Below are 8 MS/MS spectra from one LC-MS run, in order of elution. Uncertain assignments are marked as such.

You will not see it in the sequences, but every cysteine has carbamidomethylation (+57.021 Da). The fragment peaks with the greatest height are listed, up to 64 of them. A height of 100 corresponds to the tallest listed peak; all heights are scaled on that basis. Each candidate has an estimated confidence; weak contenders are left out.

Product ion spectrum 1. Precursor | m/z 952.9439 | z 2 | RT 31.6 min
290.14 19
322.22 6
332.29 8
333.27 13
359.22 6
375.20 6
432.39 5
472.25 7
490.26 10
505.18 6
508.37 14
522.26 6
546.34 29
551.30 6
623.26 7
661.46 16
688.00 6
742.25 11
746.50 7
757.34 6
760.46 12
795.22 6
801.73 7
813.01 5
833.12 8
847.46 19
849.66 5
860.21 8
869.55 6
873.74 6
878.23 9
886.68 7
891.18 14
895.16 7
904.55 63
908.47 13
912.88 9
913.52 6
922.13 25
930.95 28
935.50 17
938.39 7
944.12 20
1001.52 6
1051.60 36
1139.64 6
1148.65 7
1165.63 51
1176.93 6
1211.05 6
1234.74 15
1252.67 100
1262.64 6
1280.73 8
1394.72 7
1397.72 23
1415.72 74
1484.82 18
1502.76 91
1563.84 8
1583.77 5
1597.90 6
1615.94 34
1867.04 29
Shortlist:
#1 AAM[Oxidation]LSYSNFGSVDNVGTR (prob. 99%)
Bonds covered: 13 of 17; Measured neutral mass: 1903.873 Da
Identified fragments:
290.14 19 b3
322.22 6 n/a
332.29 8 n/a
333.27 13 y3
359.22 6 n/a
375.20 6 a4
432.39 5 y4
472.25 7 b5-H2O
490.26 10 b5
505.18 6 n/a
508.37 14 n/a
522.26 6 n/a
546.34 29 y5
551.30 6 n/a
623.26 7 n/a
661.46 16 y6
688.00 6 n/a
742.25 11 n/a
746.50 7 n/a
757.34 6 n/a
760.46 12 y7
795.22 6 n/a
801.73 7 n/a
813.01 5 n/a
833.12 8 n/a
847.46 19 y8
849.66 5 n/a
860.21 8 n/a
869.55 6 n/a
873.74 6 n/a
878.23 9 n/a
886.68 7 n/a
891.18 14 n/a
895.16 7 n/a
904.55 63 y9
908.47 13 y17-H2O²⁺
912.88 9 n/a
913.52 6 n/a
922.13 25 n/a
930.95 28 n/a
935.50 17 n/a
938.39 7 n/a
944.12 20 precursor-H2O²⁺
1001.52 6 b9
1051.60 36 y10
1139.64 6 n/a
1148.65 7 y11-NH3
1165.63 51 y11
1176.93 6 n/a
1211.05 6 n/a
1234.74 15 y12-H2O
1252.67 100 y12
1262.64 6 n/a
1280.73 8 n/a
1394.72 7 n/a
1397.72 23 y13-H2O
1415.72 74 y13
1484.82 18 y14-H2O
1502.76 91 y14
1563.84 8 n/a
1583.77 5 n/a
1597.90 6 y15-H2O
1615.94 34 y15
1867.04 29 n/a

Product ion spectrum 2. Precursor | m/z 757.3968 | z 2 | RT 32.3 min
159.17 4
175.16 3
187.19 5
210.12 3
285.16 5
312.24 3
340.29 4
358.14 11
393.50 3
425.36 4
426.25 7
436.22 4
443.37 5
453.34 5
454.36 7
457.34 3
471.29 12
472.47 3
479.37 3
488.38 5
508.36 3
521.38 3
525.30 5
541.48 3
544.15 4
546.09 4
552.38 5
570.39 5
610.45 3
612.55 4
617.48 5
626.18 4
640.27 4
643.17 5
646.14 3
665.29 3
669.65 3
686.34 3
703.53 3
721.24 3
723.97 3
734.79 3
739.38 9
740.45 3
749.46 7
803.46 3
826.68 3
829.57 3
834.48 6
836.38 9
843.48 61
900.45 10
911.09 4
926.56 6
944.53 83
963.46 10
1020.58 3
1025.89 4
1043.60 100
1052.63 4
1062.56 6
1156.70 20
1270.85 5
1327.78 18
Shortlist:
#1 SVGNIVTPEEAIER (prob. 99%)
Bonds covered: 9 of 13; Measured neutral mass: 1512.779 Da
Identified fragments:
159.17 4 a2
175.16 3 y1
187.19 5 b2
210.12 3 n/a
285.16 5 n/a
312.24 3 n/a
340.29 4 b4-H2O
358.14 11 b4
393.50 3 n/a
425.36 4 n/a
426.25 7 n/a
436.22 4 n/a
443.37 5 a5
453.34 5 b5-H2O
454.36 7 b5-NH3
457.34 3 n/a
471.29 12 b5
472.47 3 b5 isotope
479.37 3 n/a
488.38 5 y4
508.36 3 n/a
521.38 3 n/a
525.30 5 n/a
541.48 3 n/a
544.15 4 n/a
546.09 4 n/a
552.38 5 b6-H2O
570.39 5 b6
610.45 3 n/a
612.55 4 n/a
617.48 5 y5
626.18 4 n/a
640.27 4 n/a
643.17 5 n/a
646.14 3 n/a
665.29 3 n/a
669.65 3 n/a
686.34 3 n/a
703.53 3 n/a
721.24 3 n/a
723.97 3 n/a
734.79 3 n/a
739.38 9 n/a
740.45 3 n/a
749.46 7 n/a
803.46 3 n/a
826.68 3 n/a
829.57 3 n/a
834.48 6 n/a
836.38 9 n/a
843.48 61 y7
900.45 10 n/a
911.09 4 n/a
926.56 6 y8-H2O
944.53 83 y8
963.46 10 n/a
1020.58 3 n/a
1025.89 4 n/a
1043.60 100 y9
1052.63 4 n/a
1062.56 6 n/a
1156.70 20 y10
1270.85 5 y11
1327.78 18 y12

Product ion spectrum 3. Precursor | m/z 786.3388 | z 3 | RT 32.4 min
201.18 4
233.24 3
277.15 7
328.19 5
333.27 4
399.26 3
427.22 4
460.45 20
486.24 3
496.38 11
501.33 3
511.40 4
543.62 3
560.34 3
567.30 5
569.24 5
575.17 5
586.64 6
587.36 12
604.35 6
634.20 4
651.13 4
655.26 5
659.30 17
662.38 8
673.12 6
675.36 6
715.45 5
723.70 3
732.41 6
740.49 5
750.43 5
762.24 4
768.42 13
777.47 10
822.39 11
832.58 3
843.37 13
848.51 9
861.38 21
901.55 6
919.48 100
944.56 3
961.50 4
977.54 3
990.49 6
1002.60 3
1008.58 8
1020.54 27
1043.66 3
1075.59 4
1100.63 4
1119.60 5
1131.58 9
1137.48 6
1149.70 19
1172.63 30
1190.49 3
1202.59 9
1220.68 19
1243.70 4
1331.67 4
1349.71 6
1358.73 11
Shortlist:
#1 QVDTCAGEFEAETPYYYSAR (prob. 99%)
Bonds covered: 12 of 19; Measured neutral mass: 2355.995 Da
Identified fragments:
201.18 4 n/a
233.24 3 n/a
277.15 7 n/a
328.19 5 n/a
333.27 4 y3
399.26 3 n/a
427.22 4 b4-NH3
460.45 20 y7²⁺
486.24 3 n/a
496.38 11 y4
501.33 3 n/a
511.40 4 n/a
543.62 3 n/a
560.34 3 b10-H2O²⁺
567.30 5 n/a
569.24 5 n/a
575.17 5 n/a
586.64 6 n/a
587.36 12 b5-NH3
604.35 6 b5
634.20 4 n/a
651.13 4 n/a
655.26 5 n/a
659.30 17 y5
662.38 8 n/a
673.12 6 n/a
675.36 6 n/a
715.45 5 n/a
723.70 3 n/a
732.41 6 b7
740.49 5 n/a
750.43 5 n/a
762.24 4 n/a
768.42 13 b14²⁺
777.47 10 n/a
822.39 11 y6
832.58 3 n/a
843.37 13 b8-H2O
848.51 9 n/a
861.38 21 b8
901.55 6 y7-H2O
919.48 100 y7
944.56 3 n/a
961.50 4 n/a
977.54 3 n/a
990.49 6 b9-H2O
1002.60 3 y8-H2O
1008.58 8 n/a
1020.54 27 y8
1043.66 3 n/a
1075.59 4 n/a
1100.63 4 n/a
1119.60 5 b10-H2O
1131.58 9 y9-H2O
1137.48 6 b10
1149.70 19 y9
1172.63 30 n/a
1190.49 3 n/a
1202.59 9 y10-H2O
1220.68 19 y10
1243.70 4 n/a
1331.67 4 y11-H2O
1349.71 6 y11
1358.73 11 n/a

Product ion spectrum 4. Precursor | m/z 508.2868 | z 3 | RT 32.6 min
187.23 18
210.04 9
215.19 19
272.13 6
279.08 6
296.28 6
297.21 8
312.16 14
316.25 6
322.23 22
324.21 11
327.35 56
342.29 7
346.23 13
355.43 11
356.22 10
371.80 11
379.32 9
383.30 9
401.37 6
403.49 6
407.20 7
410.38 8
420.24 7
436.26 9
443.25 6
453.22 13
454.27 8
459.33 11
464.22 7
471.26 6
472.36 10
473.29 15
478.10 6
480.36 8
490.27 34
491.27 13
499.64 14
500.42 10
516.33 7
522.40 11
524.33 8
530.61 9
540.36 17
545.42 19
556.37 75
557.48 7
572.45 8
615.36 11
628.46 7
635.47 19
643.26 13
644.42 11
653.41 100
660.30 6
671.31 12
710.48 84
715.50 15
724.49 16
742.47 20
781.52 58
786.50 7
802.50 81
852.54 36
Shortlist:
#1 ELVESLAAGPPIAQK (prob. 99%)
Bonds covered: 9 of 14; Measured neutral mass: 1521.839 Da
Identified fragments:
187.23 18 n/a
210.04 9 n/a
215.19 19 a2
272.13 6 n/a
279.08 6 n/a
296.28 6 n/a
297.21 8 n/a
312.16 14 n/a
316.25 6 n/a
322.23 22 n/a
324.21 11 b3-H2O
327.35 56 y6²⁺
342.29 7 b3
346.23 13 y3
355.43 11 n/a
356.22 10 n/a
371.80 11 b7²⁺
379.32 9 n/a
383.30 9 n/a
401.37 6 n/a
403.49 6 n/a
407.20 7 b8²⁺
410.38 8 n/a
420.24 7 n/a
436.26 9 n/a
443.25 6 a4
453.22 13 n/a
454.27 8 n/a
459.33 11 y4
464.22 7 n/a
471.26 6 b4
472.36 10 n/a
473.29 15 n/a
478.10 6 n/a
480.36 8 n/a
490.27 34 n/a
491.27 13 n/a
499.64 14 n/a
500.42 10 n/a
516.33 7 n/a
522.40 11 n/a
524.33 8 n/a
530.61 9 n/a
540.36 17 n/a
545.42 19 n/a
556.37 75 y5
557.48 7 y5 isotope
572.45 8 n/a
615.36 11 n/a
628.46 7 n/a
635.47 19 y6-H2O
643.26 13 n/a
644.42 11 n/a
653.41 100 y6
660.30 6 n/a
671.31 12 b6
710.48 84 y7
715.50 15 n/a
724.49 16 n/a
742.47 20 b7
781.52 58 y8
786.50 7 n/a
802.50 81 n/a
852.54 36 y9

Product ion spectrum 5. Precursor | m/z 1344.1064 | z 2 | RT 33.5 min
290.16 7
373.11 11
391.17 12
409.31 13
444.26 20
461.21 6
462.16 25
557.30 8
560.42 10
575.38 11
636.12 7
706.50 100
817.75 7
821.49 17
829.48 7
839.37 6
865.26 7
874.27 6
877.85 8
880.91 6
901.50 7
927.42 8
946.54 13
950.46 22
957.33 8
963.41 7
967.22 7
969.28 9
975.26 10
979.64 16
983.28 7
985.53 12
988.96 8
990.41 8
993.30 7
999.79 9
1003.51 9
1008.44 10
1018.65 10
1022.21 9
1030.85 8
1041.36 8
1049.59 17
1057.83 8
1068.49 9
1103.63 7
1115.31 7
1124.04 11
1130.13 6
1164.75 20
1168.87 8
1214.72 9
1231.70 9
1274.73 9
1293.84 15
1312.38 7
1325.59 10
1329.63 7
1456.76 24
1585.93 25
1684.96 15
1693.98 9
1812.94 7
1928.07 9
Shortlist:
#1 CETAIANNEVEYEDVEDPSIYVK (prob. 99%)
Bonds covered: 16 of 22; Measured neutral mass: 2686.198 Da
Identified fragments:
290.16 7 b2
373.11 11 b3-H2O
391.17 12 b3
409.31 13 y3
444.26 20 b4-H2O
461.21 6 n/a
462.16 25 b4
557.30 8 b5-H2O
560.42 10 n/a
575.38 11 b5
636.12 7 n/a
706.50 100 y6
817.75 7 n/a
821.49 17 y7
829.48 7 n/a
839.37 6 n/a
865.26 7 n/a
874.27 6 b8
877.85 8 n/a
880.91 6 n/a
901.50 7 n/a
927.42 8 n/a
946.54 13 n/a
950.46 22 y8
957.33 8 n/a
963.41 7 n/a
967.22 7 n/a
969.28 9 n/a
975.26 10 n/a
979.64 16 n/a
983.28 7 n/a
985.53 12 b9-H2O
988.96 8 n/a
990.41 8 n/a
993.30 7 n/a
999.79 9 n/a
1003.51 9 b9
1008.44 10 n/a
1018.65 10 n/a
1022.21 9 n/a
1030.85 8 n/a
1041.36 8 n/a
1049.59 17 y9
1057.83 8 n/a
1068.49 9 n/a
1103.63 7 n/a
1115.31 7 n/a
1124.04 11 n/a
1130.13 6 n/a
1164.75 20 y10
1168.87 8 n/a
1214.72 9 b11-NH3
1231.70 9 b11
1274.73 9 n/a
1293.84 15 y11
1312.38 7 n/a
1325.59 10 n/a
1329.63 7 n/a
1456.76 24 y12
1585.93 25 y13
1684.96 15 y14
1693.98 9 n/a
1812.94 7 n/a
1928.07 9 y16

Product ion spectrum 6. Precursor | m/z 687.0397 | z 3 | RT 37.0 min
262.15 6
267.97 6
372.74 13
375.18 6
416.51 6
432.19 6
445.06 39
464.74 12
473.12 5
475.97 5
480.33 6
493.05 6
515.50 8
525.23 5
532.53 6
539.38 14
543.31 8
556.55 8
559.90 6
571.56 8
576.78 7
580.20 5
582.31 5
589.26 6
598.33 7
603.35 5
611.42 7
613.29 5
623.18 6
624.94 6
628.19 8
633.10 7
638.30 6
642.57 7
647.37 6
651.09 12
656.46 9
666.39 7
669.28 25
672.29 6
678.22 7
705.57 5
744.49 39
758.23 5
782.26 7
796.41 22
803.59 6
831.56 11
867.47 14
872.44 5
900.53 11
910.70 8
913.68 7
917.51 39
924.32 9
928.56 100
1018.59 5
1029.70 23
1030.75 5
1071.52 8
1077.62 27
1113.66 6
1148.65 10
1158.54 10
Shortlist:
#1 ITGDGVLFNITPSPGASTALK (prob. 99%)
Bonds covered: 9 of 20; Measured neutral mass: 2058.097 Da
Identified fragments:
262.15 6 n/a
267.97 6 n/a
372.74 13 y8²⁺
375.18 6 n/a
416.51 6 n/a
432.19 6 n/a
445.06 39 n/a
464.74 12 y10²⁺
473.12 5 n/a
475.97 5 n/a
480.33 6 n/a
493.05 6 n/a
515.50 8 y11²⁺
525.23 5 n/a
532.53 6 n/a
539.38 14 n/a
543.31 8 b6
556.55 8 n/a
559.90 6 n/a
571.56 8 n/a
576.78 7 n/a
580.20 5 n/a
582.31 5 n/a
589.26 6 n/a
598.33 7 n/a
603.35 5 n/a
611.42 7 n/a
613.29 5 n/a
623.18 6 n/a
624.94 6 n/a
628.19 8 n/a
633.10 7 n/a
638.30 6 n/a
642.57 7 n/a
647.37 6 y7
651.09 12 n/a
656.46 9 b7
666.39 7 n/a
669.28 25 n/a
672.29 6 n/a
678.22 7 n/a
705.57 5 n/a
744.49 39 y8
758.23 5 n/a
782.26 7 n/a
796.41 22 n/a
803.59 6 b8
831.56 11 y9
867.47 14 n/a
872.44 5 n/a
900.53 11 b19²⁺ or b9-NH3
910.70 8 n/a
913.68 7 n/a
917.51 39 b9
924.32 9 n/a
928.56 100 y10
1018.59 5 n/a
1029.70 23 y11
1030.75 5 n/a
1071.52 8 n/a
1077.62 27 n/a
1113.66 6 b11-H2O
1148.65 10 n/a
1158.54 10 n/a

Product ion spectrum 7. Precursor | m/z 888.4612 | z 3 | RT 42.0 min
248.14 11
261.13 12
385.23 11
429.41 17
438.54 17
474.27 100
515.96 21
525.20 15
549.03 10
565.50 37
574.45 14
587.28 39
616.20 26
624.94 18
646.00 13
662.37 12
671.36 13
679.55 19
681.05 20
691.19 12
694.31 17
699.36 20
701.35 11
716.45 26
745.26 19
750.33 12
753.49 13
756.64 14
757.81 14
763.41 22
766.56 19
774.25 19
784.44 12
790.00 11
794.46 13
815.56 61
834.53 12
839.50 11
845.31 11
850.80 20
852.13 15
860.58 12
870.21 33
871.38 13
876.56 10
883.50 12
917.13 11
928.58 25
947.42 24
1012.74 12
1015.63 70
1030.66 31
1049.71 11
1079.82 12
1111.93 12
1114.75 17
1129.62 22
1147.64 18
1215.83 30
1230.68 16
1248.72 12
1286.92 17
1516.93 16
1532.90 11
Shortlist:
#1 LM[Oxidation]AGSEGTLATVTEATVSLVEIPETK (prob. 99%)
Bonds covered: 16 of 25; Measured neutral mass: 2662.362 Da
Identified fragments:
248.14 11 y2
261.13 12 b2
385.23 11 n/a
429.41 17 n/a
438.54 17 n/a
474.27 100 y4
515.96 21 n/a
525.20 15 n/a
549.03 10 n/a
565.50 37 n/a
574.45 14 n/a
587.28 39 y5 or b6-H2O
616.20 26 n/a
624.94 18 b13²⁺
646.00 13 n/a
662.37 12 b7
671.36 13 n/a
679.55 19 n/a
681.05 20 n/a
691.19 12 n/a
694.31 17 n/a
699.36 20 n/a
701.35 11 n/a
716.45 26 y6
745.26 19 n/a
750.33 12 n/a
753.49 13 n/a
756.64 14 n/a
757.81 14 n/a
763.41 22 b8
766.56 19 b16-H2O²⁺
774.25 19 n/a
784.44 12 n/a
790.00 11 n/a
794.46 13 n/a
815.56 61 y7
834.53 12 n/a
839.50 11 n/a
845.31 11 n/a
850.80 20 n/a
852.13 15 n/a
860.58 12 n/a
870.21 33 n/a
871.38 13 n/a
876.56 10 b9
883.50 12 n/a
917.13 11 n/a
928.58 25 y8
947.42 24 b10
1012.74 12 n/a
1015.63 70 y9
1030.66 31 n/a
1049.71 11 n/a
1079.82 12 n/a
1111.93 12 n/a
1114.75 17 y10
1129.62 22 n/a
1147.64 18 b12
1215.83 30 y11
1230.68 16 b13-H2O
1248.72 12 b13
1286.92 17 y12
1516.93 16 y14
1532.90 11 n/a

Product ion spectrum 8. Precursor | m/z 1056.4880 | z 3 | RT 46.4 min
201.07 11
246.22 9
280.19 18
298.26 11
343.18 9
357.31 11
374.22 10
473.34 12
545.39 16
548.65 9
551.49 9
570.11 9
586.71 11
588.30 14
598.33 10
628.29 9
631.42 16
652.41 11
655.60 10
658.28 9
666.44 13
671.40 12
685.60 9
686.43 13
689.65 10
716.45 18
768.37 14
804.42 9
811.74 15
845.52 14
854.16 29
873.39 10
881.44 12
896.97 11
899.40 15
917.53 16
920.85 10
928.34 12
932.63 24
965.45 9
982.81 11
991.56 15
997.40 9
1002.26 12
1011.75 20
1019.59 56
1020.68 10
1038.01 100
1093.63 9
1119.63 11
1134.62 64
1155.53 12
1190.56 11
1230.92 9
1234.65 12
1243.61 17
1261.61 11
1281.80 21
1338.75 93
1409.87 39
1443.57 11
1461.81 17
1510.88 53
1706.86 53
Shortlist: unidentified
Measured neutral mass: 3166.442 Da

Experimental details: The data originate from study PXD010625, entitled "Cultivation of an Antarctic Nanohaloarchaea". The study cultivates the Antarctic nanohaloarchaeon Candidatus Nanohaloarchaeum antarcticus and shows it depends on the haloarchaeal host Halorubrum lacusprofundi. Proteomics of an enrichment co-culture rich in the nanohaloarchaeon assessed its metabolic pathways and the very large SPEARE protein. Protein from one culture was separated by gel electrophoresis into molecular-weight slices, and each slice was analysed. Experimental condition: run type: fraction series; organism: Candidatus Nanohaloarchaeum antarcticus with Halorubrum lacusprofundi (enrichment co-culture); material: cells (whole cell protein extract); extract: SDS-PAGE gel slice, in-gel trypsin digest; fraction: gel slice 175-315 kDa. Protein digestion was performed with trypsin. Instrument for these spectra: Orbitrap Fusion Lumos. Fragment masses are of low resolution, good to about 0.5 m/z.